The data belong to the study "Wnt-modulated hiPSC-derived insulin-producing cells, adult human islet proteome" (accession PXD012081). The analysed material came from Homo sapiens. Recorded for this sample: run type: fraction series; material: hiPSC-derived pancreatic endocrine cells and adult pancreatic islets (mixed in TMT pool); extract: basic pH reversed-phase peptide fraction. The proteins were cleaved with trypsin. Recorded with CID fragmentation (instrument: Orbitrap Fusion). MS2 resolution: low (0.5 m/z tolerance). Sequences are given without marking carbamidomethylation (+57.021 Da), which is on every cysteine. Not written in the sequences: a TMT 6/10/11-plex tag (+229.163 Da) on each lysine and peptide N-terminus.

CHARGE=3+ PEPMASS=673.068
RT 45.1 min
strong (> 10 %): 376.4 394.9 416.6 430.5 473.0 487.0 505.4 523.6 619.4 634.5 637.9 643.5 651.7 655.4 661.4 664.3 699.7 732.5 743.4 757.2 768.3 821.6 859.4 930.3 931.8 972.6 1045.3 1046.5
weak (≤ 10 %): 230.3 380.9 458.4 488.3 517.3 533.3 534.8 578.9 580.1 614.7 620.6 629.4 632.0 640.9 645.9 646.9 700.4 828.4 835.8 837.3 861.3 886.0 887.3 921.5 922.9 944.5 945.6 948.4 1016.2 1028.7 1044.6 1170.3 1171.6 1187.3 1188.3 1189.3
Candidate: KNSAIPSELNEK (99%)
Molecular formula: C80[13C]12H156N19[15N]3O27
Share of listed intensity explained: 52%
Bond coverage: 9 of 11
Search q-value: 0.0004
Source protein: Optineurin (OPTN, Q96CV9)
Organism: Homo sapiens
Observed mass: 2016.182 Da
Annotated peaks:
ion	m/z
y1	376.4
b3^2	394.9
b4^2	430.5
b5^2	487.0
y2	505.4
y7^2	523.6
b7^2	578.9
y3	619.4
b8-18^2	634.5
b8^2	643.5
y4	732.5
b10^2	757.2
b11^2	821.6
b4	859.4
y5	861.3
y6	948.4
b5	972.6
y7	1045.3